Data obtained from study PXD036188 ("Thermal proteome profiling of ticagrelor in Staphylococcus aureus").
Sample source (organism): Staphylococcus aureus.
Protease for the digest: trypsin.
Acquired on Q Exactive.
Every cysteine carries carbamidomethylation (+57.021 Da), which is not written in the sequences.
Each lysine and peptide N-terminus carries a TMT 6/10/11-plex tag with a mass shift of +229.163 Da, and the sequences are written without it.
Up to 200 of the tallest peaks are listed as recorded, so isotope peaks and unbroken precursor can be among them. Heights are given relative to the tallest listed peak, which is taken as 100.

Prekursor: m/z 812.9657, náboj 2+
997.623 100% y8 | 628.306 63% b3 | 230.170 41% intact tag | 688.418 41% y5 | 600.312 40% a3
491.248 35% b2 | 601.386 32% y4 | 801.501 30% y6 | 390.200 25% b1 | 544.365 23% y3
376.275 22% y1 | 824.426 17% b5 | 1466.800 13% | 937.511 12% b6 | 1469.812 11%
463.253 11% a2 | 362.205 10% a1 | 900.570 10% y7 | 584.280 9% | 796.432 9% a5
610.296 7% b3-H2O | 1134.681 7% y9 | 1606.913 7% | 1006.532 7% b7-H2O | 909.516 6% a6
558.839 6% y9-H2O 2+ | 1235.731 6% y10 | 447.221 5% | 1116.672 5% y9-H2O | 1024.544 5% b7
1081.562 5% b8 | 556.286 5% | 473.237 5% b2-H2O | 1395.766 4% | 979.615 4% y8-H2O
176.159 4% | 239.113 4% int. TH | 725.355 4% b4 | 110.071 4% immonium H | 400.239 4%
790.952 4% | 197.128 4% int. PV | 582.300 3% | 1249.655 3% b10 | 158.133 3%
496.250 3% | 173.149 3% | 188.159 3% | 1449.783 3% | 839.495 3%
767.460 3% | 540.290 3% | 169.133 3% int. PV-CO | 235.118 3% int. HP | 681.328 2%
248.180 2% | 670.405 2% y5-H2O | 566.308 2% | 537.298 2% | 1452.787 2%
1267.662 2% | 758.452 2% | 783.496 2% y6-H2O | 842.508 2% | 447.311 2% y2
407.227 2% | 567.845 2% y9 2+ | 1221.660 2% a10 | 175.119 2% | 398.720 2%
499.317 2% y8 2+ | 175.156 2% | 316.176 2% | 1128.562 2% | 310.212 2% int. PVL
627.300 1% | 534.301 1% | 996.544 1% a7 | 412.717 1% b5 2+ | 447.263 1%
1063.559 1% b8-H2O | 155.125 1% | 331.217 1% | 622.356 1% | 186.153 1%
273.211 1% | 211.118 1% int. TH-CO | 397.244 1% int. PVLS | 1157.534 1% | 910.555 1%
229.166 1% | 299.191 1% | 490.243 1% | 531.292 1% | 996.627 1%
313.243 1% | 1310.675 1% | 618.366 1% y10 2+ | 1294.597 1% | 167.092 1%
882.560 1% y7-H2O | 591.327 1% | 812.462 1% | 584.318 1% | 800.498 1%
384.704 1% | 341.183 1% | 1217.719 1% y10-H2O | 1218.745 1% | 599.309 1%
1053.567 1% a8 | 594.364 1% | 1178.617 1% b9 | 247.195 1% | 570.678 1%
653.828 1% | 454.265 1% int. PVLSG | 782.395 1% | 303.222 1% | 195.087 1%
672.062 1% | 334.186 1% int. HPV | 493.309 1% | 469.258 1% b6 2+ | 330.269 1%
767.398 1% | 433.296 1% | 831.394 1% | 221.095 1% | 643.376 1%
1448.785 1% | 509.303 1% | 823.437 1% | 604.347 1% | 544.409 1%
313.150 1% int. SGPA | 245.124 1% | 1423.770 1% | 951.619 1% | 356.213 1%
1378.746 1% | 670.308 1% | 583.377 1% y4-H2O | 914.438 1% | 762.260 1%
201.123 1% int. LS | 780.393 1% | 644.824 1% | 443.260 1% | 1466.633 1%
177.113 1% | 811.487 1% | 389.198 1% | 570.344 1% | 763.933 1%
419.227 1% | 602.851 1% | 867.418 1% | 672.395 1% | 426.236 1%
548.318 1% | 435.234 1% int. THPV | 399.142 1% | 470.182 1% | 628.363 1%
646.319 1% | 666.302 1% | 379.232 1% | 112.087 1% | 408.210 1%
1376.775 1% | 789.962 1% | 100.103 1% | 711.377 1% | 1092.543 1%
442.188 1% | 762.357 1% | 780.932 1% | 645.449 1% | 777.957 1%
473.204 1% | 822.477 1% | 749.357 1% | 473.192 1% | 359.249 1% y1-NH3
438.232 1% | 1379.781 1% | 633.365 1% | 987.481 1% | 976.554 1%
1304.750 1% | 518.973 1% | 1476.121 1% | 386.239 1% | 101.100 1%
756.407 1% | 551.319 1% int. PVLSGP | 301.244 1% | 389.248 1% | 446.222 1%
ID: CTHPVLSGPAK
Confidence: 99%
Other possibilities: -
Molecular formula: C66[13C]8H123N17[15N]2O19S
Calculated monoisotopic mass: 1623.9172 Da
Bond coverage: 10 of 10
Protein match: Ribose-phosphate pyrophosphokinase (prs, P65236)
Location: 256-266
Species: Staphylococcus aureus
Precursor neutral mass: 1623.917 Da
Termini: one end was not made by the enzyme